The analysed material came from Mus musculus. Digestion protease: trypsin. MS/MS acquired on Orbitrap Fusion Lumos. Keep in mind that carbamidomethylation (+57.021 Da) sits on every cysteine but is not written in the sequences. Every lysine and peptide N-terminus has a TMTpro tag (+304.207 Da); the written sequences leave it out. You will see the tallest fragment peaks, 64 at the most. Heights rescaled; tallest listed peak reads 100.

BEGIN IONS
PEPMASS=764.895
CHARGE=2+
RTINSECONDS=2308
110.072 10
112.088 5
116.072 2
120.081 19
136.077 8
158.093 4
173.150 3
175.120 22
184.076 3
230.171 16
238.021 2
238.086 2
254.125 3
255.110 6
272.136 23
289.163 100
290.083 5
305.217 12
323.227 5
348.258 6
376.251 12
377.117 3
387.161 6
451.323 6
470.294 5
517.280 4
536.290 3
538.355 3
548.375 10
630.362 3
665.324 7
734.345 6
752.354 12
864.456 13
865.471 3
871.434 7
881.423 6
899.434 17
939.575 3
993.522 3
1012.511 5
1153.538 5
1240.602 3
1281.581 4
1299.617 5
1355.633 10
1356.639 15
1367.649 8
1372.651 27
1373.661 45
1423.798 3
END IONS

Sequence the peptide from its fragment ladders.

In neutral form, the 2+ precursor at m/z 764.895 has a mass of 1527.775 Da.

y ions in order from the C-terminus, measured from water plus a proton (19.018):
y1 175.120: +156.102 = R
y2 289.163: +114.043 = N
y4 517.280: +228.117 = a gap (could be D + L/I, or E + V, in either order)
y5 630.362: +113.082 = L/I
y7 864.456: +234.094 = a gap (could be A + Y, or F + S, or H + P, in either order)
y9 1153.538: +289.082 = a gap (could be C(+57.02) + E, in either order)
Step from the last y ion to MH+: 375.24 = A with the terminal +304.21

b series | from N-terminus | start H+ (1.007):
b1 376.251: +375.244 = A with the terminal +304.21
b2 536.290: +160.039 = C(+57.02)
b3 665.324: +129.034 = E
b4 752.354: +87.030 = S
b5 899.434: +147.080 = F
b6 1012.511: +113.077 = L/I

From these steps alone: ACESFL[228.117]NR. L = Leu or Ile.

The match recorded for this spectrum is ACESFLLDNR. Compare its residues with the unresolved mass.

Gap 228.117 -> LD (228.111)
Total: 1527.768 Da calculated, 1527.775 Da from the precursor.

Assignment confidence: 99%
Annotation: 112.088 is imm R-NH3 | 120.081 is imm F | 158.093 is y1-NH3 | 175.120 is y1 | 272.136 is y2-NH3 | 289.163 is y2 | 290.083 is internal CE | 305.217 is cleaved tag | 348.258 is a1 | 376.251 is b1 | 377.117 is internal CES | 387.161 is y3-NH3 | 517.280 is y4 | 536.290 is b2 | 630.362 is y5 | 665.324 is b3 | 734.345 is b4-H2O | 752.354 is b4 | 864.456 is y7 | 871.434 is a5 | 881.423 is b5-H2O | 899.434 is b5 | 1012.511 is b6 | 1153.538 is y9 | 1240.602 is b8